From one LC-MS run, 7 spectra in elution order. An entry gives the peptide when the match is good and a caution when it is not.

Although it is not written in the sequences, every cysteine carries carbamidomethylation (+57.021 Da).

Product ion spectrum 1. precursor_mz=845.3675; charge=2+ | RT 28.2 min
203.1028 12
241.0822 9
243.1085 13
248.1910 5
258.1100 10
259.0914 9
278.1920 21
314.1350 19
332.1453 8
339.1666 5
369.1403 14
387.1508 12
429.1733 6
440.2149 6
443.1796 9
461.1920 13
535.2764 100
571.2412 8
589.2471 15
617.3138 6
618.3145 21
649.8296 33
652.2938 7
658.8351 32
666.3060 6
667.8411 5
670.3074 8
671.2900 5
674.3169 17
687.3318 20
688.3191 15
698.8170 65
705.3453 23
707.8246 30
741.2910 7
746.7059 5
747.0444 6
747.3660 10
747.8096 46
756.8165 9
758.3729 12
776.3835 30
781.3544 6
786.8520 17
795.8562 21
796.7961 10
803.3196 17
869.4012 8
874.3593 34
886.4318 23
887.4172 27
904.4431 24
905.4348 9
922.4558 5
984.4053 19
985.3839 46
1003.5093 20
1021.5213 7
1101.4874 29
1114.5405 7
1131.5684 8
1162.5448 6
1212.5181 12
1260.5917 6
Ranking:
* TTEEQVQAST[Phospho]PCPR[Label:13C(6)] - 0.98
Calculated monoisotopic mass: 1688.7172 Da
Share of listed intensity explained: 57%
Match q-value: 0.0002
Source protein: Ribosome biogenesis protein BOP1 (BOP1, Q14137)
Protein positions: 97-110
Peak assignments: y4 535.2764; y8-NH3 985.3839; y7 874.3593; y7-H3PO4 776.3835; y9 1101.4874; b8 887.4172; y8-H3PO4 904.4431; y6-H3PO4 705.3453; y2 278.1920; y5-H3PO4 618.3145; y9-H3PO4 1003.5093; b3-H2O 314.1350; y8-H2O 984.4053; y6 803.3196; b5 589.2471; b6 688.3191; internal EEQ-H2O 369.1403; b4 461.1920; internal EEQ 387.1508; y10-NH3 1212.5181; b2 203.1028; internal EQ 258.1100; internal EE-H2O 241.0822; internal EE 259.0914; b4-H2O 443.1796; b5-H2O 571.2412; y10-H3PO4 1131.5684; b3 332.1453; b6-H2O 670.3074; b8-H2O 869.4012; y7-NH3^2+ 429.1733; b6-NH3 671.2900

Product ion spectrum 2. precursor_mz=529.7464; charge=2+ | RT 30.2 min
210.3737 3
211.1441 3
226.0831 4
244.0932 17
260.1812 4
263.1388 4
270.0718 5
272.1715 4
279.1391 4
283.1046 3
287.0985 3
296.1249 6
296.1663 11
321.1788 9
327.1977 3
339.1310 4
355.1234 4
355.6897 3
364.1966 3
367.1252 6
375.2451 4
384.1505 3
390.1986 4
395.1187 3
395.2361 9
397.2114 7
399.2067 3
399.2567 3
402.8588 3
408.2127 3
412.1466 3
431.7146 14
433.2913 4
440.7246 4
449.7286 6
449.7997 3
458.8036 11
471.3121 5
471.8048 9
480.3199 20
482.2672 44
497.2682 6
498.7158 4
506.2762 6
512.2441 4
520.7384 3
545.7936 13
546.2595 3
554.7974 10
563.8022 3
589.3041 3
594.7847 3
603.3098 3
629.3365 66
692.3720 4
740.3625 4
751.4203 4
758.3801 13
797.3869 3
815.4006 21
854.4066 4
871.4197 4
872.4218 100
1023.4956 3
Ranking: none found

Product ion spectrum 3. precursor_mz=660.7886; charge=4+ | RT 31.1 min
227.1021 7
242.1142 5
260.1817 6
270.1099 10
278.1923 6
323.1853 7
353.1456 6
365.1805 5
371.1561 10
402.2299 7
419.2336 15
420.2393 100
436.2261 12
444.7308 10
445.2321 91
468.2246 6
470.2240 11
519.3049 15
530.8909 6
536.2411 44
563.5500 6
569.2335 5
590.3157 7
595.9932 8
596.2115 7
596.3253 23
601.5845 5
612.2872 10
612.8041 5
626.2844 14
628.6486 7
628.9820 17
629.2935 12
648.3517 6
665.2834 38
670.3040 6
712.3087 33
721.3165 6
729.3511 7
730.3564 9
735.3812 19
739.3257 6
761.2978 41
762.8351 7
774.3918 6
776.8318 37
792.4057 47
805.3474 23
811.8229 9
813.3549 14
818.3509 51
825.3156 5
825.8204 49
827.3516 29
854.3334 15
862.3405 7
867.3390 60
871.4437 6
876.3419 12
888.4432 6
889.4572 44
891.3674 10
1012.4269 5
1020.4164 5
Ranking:
* R[Label:13C(6)]EEDEPEER[Label:13C(6)]S[Phospho]GDETPGSEVPGDK[Label:2H(4)] - 0.99
Calculated monoisotopic mass: 2639.1213 Da
Share of listed intensity explained: 69%
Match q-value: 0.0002
Source protein: Heterogeneous nuclear ribonucleoprotein U-like protein 2 (HNRNPUL2, Q1KMD3)
Protein positions: 152-174
Peak assignments: y4 420.2393; y9^2+ 445.2321; b14-H2O^2+ 867.3390; b13^2+ 825.8204; y8 792.4057; b4 536.2411; y9 889.4572; b12^2+ 761.2978; b5 665.2834; b13-H3PO4^2+ 776.8318; b12-H3PO4^2+ 712.3087; b14-H3PO4^2+ 827.3516; y7 735.3812; y5 519.3049; b10-H3PO4^2+ 626.2844; y9-H2O^2+ 436.2261; b14^2+ 876.3419; internal PGSEV 470.2240; internal PGSE 371.1561; internal PGD 270.1099; y4-H2O 402.2299; y3 323.1853; internal EP 227.1021; y6 648.3517; y9-H2O 871.4437; y8-H2O 774.3918; internal PGS 242.1142; b18-H3PO4^2+ 1012.4269; b8 1020.4164

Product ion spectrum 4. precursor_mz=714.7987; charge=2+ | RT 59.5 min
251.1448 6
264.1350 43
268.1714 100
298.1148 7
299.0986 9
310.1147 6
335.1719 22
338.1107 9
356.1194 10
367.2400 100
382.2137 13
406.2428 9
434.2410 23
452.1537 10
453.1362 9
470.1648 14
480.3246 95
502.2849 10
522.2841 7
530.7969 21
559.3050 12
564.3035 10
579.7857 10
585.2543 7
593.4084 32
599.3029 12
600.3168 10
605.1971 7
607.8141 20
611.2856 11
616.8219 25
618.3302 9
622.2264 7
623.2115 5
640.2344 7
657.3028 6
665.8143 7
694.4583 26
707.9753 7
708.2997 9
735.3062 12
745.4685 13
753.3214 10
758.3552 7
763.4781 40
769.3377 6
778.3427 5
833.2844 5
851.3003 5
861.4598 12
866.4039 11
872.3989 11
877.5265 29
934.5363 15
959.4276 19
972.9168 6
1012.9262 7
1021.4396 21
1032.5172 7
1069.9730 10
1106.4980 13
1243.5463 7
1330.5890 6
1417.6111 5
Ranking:
* DGGS[Phospho]GNS[Phospho]TIIVSR[Label:13C(6)] - 0.95
Calculated monoisotopic mass: 1427.5790 Da
Share of listed intensity explained: 50%
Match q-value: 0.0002
Source protein: E3 ubiquitin-protein ligase HUWE1 (HUWE1, Q7Z6Z7)
Protein positions: 2359-2371
Peak assignments: y3 367.2400; y2 268.1714; y4 480.3246; y7-H3PO4 763.4781; y5 593.4084; y8-H3PO4 877.5265; y6 694.4583; y9-H3PO4 934.5363; b6-H3PO4 470.1648; y7 861.4598; b5-H3PO4 356.1194; y11-H3PO4^2+ 579.7857; b4-H3PO4 299.0986; y9 1032.5172; p-H3PO4^2+ 665.8143; y2-NH3 251.1448; b9-H3PO4 851.3003

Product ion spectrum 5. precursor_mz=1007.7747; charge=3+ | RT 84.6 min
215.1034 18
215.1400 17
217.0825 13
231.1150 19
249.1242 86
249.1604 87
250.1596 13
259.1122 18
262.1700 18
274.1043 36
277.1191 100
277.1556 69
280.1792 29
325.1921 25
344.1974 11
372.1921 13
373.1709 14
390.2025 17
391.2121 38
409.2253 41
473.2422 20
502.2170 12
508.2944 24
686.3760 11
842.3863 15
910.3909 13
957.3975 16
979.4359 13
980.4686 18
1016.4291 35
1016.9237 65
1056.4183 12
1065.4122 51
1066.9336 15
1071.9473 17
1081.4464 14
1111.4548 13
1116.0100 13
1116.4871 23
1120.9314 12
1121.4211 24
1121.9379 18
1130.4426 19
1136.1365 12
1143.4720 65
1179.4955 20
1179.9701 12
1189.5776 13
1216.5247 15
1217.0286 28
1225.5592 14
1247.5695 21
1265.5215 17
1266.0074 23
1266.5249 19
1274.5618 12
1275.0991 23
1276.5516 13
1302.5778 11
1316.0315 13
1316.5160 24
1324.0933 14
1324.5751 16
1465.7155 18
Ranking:
* YLVDGTK[Label:2H(4)]PNAGSEEIS[Phospho]S[Phospho]EDDELVEEK[Label:2H(4)] - 0.80
* YLVDGTK[Label:2H(4)]PNAGS[Phospho]EEIS[Phospho]SEDDELVEEK[Label:2H(4)] - 0.05
Too few site-determining ions to place the modification firmly.
Source protein: Protein AATF (AATF, Q9NY61)
Protein positions: 305-330
Peak assignments for the first candidate: a2 249.1604; b2 277.1556; y3 409.2253; y3-H2O 391.2121; internal DGT 274.1043; y2 280.1792; y22-H3PO4^2+ 1217.0286; y4 508.2944; y22^2+ 1266.0074; b4-H2O 473.2422; b14 1465.7155; y8 980.4686; y2-H2O 262.1700; y19-H3PO4^2+ 1071.9473; internal VDGT 373.1709; y24-H3PO4^2+ 1324.0933; y23-H3PO4^2+ 1274.5618; y19^2+ 1120.9314

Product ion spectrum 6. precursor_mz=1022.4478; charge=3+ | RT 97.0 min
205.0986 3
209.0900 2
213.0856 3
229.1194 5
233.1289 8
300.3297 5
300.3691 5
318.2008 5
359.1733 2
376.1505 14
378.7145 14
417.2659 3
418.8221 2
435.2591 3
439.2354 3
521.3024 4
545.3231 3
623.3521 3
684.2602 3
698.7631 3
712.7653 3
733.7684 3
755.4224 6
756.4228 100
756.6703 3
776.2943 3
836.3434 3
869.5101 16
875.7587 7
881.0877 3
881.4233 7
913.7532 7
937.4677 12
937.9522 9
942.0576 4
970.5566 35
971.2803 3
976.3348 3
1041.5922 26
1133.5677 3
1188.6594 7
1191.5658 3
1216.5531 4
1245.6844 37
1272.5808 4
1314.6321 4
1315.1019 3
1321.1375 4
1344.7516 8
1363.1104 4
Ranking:
* LDPY[Phospho]DS[Phospho]SEDDK[Label:2H(4)]EYVGFATLPNQVHR[Label:13C(6)] - 0.35
* LDPY[Phospho]DSS[Phospho]EDDK[Label:2H(4)]EYVGFATLPNQVHR[Label:13C(6)] - 0.30
* LDPYDS[Phospho]S[Phospho]EDDK[Label:2H(4)]EYVGFATLPNQVHR[Label:13C(6)] - 0.30
Too few site-determining ions to place the modification firmly.
Source protein: Septin-4 (SEPTIN4, O43236)
Protein positions: 112-136
Peak assignments for the first candidate: y6 756.4228; y11 1245.6844; y8 970.5566; y9 1041.5922; y7 869.5101; y6^2+ 378.7145; y12 1344.7516; y10 1188.6594; y2 318.2008; b2 229.1194; y9^2+ 521.3024; y7^2+ 435.2591; y20^2+ 1191.5658; y11^2+ 623.3521; internal GF 205.0986; y3 417.2659; internal DP 213.0856; y4 545.3231

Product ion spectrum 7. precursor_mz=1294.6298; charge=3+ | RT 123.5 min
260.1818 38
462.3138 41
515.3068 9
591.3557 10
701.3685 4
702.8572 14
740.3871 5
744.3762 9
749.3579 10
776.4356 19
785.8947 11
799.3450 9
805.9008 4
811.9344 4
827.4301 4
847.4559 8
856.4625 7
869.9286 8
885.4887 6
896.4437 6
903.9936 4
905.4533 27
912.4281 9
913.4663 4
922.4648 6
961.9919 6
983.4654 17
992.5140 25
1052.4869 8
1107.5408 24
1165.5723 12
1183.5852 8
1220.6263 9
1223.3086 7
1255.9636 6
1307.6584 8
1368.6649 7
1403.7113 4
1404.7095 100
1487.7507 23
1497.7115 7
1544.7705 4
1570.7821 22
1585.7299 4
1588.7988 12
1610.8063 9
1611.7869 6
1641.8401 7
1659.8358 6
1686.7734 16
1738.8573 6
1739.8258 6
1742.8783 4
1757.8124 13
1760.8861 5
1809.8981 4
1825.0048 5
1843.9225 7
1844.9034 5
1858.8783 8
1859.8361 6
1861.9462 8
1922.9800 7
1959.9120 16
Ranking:
* R[Label:13C(6)]PSS[Phospho]VGELASLGQELQAITTATT[Phospho]PSLDSEGQEPALR[Label:13C(6)] - 0.50
* R[Label:13C(6)]PS[Phospho]SVGELASLGQELQAITTATT[Phospho]PSLDSEGQEPALR[Label:13C(6)] - 0.45
Too few site-determining ions to place the modification firmly.
Source protein: WD repeat-containing protein 62 (WDR62, O43379)
Protein positions: 1246-1281
Peak assignments for the first candidate: y13 1404.7095; y4 462.3138; b2 260.1818; b17^2+ 905.4533; y9 992.5140; y10 1107.5408; y14-H3PO4 1487.7507; y7 776.4356; b9 983.4654; y15 1686.7734; y18 1959.9120; y13^2+ 702.8572; y16 1757.8124; y15-H3PO4 1588.7988; b11-H2O 1165.5723; y5 591.3557; b14^2+ 749.3579; b5-H3PO4 515.3068; y14-H3PO4^2+ 744.3762; y11 1220.6263; b15 1610.8063; b8 912.4281; b7 799.3450; b16^2+ 869.9286; y12 1307.6584; y18-H3PO4 1861.9462; b11 1183.5852; b10-H2O 1052.4869; y17 1858.8783; b18 1922.9800; b17-H3PO4^2+ 856.4625; b14 1497.7115; b13 1368.6649; b9-H3PO4 885.4887; b18^2+ 961.9919; b16 1738.8573; b17-H2O^2+ 896.4437; y16-H3PO4 1659.8358; b18-H3PO4 1825.0048; y17-H3PO4 1760.8861; y14 1585.7299; b17 1809.8981; b15^2+ 805.9008; b7-H3PO4 701.3685

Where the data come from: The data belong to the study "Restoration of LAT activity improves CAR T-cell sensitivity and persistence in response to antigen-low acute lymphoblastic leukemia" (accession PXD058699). Source species: Homo sapiens. The sample: strain: Jurkat (CD22BBz CAR clone) co-incubated with NALM6; material: cells; time: 15 min co-incubation; extract: phosphopeptides (TiO2 and Fe-NTA enrichment); fraction: high pH fraction 6. The protease used was trypsin. Precursors were fragmented using HCD; instrument: Q Exactive HF-X.